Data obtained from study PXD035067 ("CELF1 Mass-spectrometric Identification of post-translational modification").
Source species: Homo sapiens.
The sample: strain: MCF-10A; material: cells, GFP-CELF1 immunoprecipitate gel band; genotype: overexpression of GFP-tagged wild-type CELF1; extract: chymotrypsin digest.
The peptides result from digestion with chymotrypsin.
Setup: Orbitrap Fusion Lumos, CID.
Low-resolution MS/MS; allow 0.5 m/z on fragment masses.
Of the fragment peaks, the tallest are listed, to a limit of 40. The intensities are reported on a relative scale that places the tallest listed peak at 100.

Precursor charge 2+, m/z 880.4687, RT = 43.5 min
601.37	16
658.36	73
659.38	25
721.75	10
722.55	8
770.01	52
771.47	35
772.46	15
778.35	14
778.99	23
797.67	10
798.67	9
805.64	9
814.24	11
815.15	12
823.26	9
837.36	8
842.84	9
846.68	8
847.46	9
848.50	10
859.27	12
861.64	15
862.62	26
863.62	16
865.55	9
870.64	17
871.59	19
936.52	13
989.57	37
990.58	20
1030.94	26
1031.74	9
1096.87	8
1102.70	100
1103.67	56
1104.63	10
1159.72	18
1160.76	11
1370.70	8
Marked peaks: 601.37 is y5, 658.36 is y6, 659.38 is y6 13C, 771.47 is y7, 870.64 is y8, 871.59 is p-H2O++, 989.57 is b9, 990.58 is b9 13C, 1102.70 is b10, 1103.67 is b10 13C, 1159.72 is b11, 1160.76 is b11 13C, 1370.70 is y13
Peptide call: FLEVGRSTVIGPGELW
Certainty: 0.90
Chemical formula: C82H126N20O23
Monoisotopic mass: 1758.9305 Da
Mass error: -4.3 ppm
Cleavages seen: 5 of 15
Protein: Insulin receptor substrate 4 (IRS4, O14654)
Observed mass: 1758.923 Da